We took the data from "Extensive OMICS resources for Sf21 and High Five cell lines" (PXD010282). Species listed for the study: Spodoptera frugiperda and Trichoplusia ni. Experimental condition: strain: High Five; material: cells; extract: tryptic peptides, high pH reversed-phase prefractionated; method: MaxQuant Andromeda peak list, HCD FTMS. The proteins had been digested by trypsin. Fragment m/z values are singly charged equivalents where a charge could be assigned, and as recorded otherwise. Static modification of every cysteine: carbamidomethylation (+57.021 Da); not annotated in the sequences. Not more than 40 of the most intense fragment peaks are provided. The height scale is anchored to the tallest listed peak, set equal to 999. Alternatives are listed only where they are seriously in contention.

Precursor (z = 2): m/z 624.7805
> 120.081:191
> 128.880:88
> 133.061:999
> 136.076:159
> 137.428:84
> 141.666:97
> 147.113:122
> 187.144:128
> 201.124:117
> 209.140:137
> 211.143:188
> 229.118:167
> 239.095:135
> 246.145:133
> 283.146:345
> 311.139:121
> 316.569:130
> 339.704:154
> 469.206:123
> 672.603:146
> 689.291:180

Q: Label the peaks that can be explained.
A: 133.06 (y1 +N); 246.15 (y2 +L); 311.14 (b2 +FY); 469.21 (b4 +TG); 689.29 (b6 +YG); 229.12 (y2-NH3); 283.15 (a2); 120.08 (imm. F); 136.08 (imm. Y)

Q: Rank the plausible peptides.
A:
#1 FYTGYGAQDLN: 0.99